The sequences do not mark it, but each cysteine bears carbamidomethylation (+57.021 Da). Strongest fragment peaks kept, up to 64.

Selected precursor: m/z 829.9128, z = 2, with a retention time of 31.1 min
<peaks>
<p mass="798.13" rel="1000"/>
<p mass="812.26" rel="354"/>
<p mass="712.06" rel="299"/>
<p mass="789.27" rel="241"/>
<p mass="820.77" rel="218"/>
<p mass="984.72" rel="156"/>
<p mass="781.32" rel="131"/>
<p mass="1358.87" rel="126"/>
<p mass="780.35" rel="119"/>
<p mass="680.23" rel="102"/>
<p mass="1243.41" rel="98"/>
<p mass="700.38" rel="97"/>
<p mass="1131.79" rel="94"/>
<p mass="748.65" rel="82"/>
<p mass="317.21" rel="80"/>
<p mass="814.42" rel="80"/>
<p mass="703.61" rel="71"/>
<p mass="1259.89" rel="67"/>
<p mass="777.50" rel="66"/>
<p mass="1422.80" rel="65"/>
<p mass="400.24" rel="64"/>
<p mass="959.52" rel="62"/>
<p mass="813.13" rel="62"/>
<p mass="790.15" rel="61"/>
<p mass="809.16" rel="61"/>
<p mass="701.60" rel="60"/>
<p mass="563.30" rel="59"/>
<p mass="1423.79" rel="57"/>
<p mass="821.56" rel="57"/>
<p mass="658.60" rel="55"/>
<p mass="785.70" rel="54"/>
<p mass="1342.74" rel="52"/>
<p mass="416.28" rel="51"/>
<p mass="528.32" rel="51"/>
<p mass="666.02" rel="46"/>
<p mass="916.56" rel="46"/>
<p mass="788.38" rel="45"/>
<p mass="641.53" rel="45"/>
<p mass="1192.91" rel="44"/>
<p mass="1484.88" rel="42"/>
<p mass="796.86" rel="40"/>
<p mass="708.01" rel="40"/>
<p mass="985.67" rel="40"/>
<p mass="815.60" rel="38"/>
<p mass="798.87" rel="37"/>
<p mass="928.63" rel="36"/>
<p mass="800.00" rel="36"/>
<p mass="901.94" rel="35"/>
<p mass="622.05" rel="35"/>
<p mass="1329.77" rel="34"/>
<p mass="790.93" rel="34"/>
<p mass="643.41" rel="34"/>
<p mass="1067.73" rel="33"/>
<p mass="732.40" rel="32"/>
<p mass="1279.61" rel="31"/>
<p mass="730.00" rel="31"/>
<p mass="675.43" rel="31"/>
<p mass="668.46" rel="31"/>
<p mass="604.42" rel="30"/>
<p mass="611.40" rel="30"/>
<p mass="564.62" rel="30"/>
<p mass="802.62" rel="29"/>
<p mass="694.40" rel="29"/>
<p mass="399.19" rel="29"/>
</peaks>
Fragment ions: 317.21 = y3, 416.28 = y4, 563.30 = y5, 700.38 = y6, 814.42 = y7, 984.72 = y9, 1131.79 = y10, 1259.89 = y11, 1422.80 = y12, 712.06 = y12^2, 780.35 = y13^2, 400.24 = b3, 528.32 = b4, 675.43 = b5, 732.40 = b6, 959.52 = b8, 1243.41 = b10, 1342.74 = b11, 1484.88 = b13, 820.77 = precursor-18^2, 815.60 = y7 isotope, 985.67 = y9 isotope, 1423.79 = y12 isotope
Likeliest peptide: VHYQM(+15.99)GLNHFVAAR (99%)
PTMs: oxidation on M5; Formula: C74H111N23O19S; Theoretical neutral mass: 1657.8147 Da; Precursor error: -2.2 ppm; Share of listed intensity explained: 36%; Cleavages seen: 12 of 13; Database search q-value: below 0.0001; Taxon: Staphylococcus aureus; Precursor neutral mass: 1657.811 Da

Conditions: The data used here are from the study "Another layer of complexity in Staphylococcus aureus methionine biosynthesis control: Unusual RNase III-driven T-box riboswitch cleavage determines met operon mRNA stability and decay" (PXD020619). The analysed material came from Staphylococcus aureus subsp. aureus str. Newman. Sample conditions: strain: Newman; material: cells; medium: chemically defined medium without methionine; treatment: methionine addition after methionine deprivation; dose: 10 mM methionine; time: 60 min after methionine addition; method: Orbitrap Elite, label-free. Digestion was done with trypsin. Peptide fragmentation: CID. Low-resolution MS/MS; allow 0.5 m/z on fragment masses.